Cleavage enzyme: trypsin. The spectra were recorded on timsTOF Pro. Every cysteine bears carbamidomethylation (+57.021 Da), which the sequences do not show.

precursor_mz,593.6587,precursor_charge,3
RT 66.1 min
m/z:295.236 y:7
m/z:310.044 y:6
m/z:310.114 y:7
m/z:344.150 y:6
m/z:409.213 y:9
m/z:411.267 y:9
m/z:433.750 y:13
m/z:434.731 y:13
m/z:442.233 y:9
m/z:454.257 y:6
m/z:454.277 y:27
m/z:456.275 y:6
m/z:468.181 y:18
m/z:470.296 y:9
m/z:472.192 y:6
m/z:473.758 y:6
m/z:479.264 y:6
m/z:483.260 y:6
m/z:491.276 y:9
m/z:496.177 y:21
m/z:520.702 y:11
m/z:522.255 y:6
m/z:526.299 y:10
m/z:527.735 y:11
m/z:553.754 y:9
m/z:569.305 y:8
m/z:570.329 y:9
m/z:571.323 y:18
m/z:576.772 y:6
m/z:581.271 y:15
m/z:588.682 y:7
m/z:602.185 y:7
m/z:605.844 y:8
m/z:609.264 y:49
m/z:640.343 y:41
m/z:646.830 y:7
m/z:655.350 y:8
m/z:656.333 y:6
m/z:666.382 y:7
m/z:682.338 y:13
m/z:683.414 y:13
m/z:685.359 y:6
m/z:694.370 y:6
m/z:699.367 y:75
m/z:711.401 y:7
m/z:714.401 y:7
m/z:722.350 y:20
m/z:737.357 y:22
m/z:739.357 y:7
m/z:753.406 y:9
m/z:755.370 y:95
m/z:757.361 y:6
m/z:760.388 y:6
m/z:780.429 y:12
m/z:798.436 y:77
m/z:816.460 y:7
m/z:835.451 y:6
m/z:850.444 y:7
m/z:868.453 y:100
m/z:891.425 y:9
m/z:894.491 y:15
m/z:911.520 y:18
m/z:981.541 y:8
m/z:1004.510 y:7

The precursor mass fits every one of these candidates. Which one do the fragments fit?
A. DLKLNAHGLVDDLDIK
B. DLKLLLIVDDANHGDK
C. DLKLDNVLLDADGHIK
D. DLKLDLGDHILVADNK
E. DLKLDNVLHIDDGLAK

(C)
The matched b and y ions number 4 for A, 2 for B, 16 for C, 2 for D and 9 for E.

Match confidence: 0.99
Annotated peaks: {"454.277": "y4", "569.305": "y5", "640.343": "y6", "755.370": "y7", "868.453": "y8", "434.731": "y8^2+", "981.541": "y9", "491.276": "y9^2+", "655.350": "y12^2+", "470.296": "b4", "699.367": "b6", "798.436": "b7", "911.520": "b8", "570.329": "b10^2+", "605.844": "b11^2+", "760.388": "b14^2+", "737.357": "y7-18", "850.444": "y8-18", "646.830": "y12-17^2+", "682.338": "b6-17", "780.429": "b7-18", "894.491": "b8-17", "310.114": "int. DGH", "442.233": "int. LDNV"}